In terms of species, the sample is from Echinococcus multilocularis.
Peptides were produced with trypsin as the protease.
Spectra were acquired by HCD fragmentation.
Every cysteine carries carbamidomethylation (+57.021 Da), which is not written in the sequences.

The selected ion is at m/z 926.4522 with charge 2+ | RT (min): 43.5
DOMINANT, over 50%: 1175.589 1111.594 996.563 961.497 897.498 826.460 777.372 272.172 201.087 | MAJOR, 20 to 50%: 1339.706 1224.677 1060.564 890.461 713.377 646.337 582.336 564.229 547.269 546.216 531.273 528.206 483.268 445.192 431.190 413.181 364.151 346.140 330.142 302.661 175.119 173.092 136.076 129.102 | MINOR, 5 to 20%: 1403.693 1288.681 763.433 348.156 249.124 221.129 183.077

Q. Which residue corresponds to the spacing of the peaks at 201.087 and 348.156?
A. The residue mass of phenylalanine (F) is 147.068, which matches the gap of 147.069.

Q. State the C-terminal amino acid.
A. Arginine, R.

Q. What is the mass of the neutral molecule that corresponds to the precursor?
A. 1850.890 Da, obtained as 2 × (m/z − 1.00728).

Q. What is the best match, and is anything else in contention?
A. EAFTDIDVALMVGAM[Oxidation]PR
P(correct): 98%

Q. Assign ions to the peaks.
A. y11-CH4SO at 1111.594, y9-CH4SO at 897.498, y9 at 961.497, y2 at 272.172, y11 at 1175.589, b2 at 201.087, y8-CH4SO at 826.460, y7 at 777.372, y10-CH4SO at 996.563, y5 at 547.269, y7-CH4SO at 713.377, y8 at 890.461, y5-CH4SO at 483.268, a2 at 173.092, y10 at 1060.564, y1 at 175.119, int FTD at 364.151, b5-H2O at 546.216, y6 at 646.337, y12-CH4SO at 1224.677, int FTD-H2O at 346.140, b4-H2O at 431.190, int TDID at 445.192, y6-CH4SO at 582.336, b5 at 564.229, b3-H2O at 330.142, y13-CH4SO at 1339.706, int FT-CO at 221.129, b3 at 348.156, int FT at 249.124, b2-H2O at 183.077, y12 at 1288.681, y13 at 1403.693

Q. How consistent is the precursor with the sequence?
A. That is an error of -0.4 ppm, since the calculated m/z is 926.4526.

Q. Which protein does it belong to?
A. Malate dehydrogenase, cytoplasmic (EmuJ_000417100, A0A068Y451), residues 76 to 92.